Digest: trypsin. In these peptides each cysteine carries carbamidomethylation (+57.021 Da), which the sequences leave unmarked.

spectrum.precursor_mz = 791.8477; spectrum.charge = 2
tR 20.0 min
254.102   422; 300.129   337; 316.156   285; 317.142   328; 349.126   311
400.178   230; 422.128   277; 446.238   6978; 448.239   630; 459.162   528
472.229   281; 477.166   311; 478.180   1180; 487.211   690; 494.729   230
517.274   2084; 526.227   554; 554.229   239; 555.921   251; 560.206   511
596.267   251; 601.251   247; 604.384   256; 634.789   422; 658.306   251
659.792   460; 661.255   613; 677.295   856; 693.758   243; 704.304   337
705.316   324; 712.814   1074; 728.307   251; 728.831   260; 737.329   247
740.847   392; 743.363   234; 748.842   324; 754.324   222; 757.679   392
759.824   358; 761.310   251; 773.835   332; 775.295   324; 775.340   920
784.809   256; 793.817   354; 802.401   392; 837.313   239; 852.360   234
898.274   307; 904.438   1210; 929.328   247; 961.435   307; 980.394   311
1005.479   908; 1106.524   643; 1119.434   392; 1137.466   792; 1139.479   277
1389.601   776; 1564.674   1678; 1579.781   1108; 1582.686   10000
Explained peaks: y4 446.238; y5 517.274; y8 904.438; y9 1005.479; y10 1106.524; y12^2 677.295; y13^2 712.814; b4 317.142; b5 477.166; b11 1137.466; y9-17^2 494.729; y13-17^2 704.304; b5-18 459.162; b6-18 560.206; b7-18 661.255; b8-18 775.295; b11-18 1119.434; precursor 1582.686
Peptide call: SAASCTTNCLAPMAK (prob. 99%)
Molecular formula: C62H107N19O23S3
Calculated mass: 1581.6949 Da
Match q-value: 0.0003
Neutral mass: 1581.681 Da
Order taken from the database: S1-A2, N8-L10, P12-K15